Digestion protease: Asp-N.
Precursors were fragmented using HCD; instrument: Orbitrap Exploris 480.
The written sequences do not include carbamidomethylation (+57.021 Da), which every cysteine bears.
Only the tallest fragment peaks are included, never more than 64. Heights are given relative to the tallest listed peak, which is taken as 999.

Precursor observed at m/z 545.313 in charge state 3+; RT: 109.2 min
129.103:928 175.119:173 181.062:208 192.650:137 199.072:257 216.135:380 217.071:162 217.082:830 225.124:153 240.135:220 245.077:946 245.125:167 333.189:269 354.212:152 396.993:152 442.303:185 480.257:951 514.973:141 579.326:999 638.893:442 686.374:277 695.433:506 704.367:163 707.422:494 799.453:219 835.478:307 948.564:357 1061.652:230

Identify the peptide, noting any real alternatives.
DELSKIIQKVFASR
Confidence: 99%
Lower-ranked matches: none found

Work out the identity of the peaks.
175.119 is y1; 333.189 is y3; 480.257 is y4; 579.326 is y5; 707.422 is y6; 354.212 is y6^2; 835.478 is y7; 948.564 is y8; 1061.652 is y9; 638.893 is y11^2; 695.433 is y12^2; 245.077 is b2; 686.374 is b6; 799.453 is b7; 245.125 is y2-17; 217.082 is a2; 216.135 is internal SK; 442.303 is internal LSKI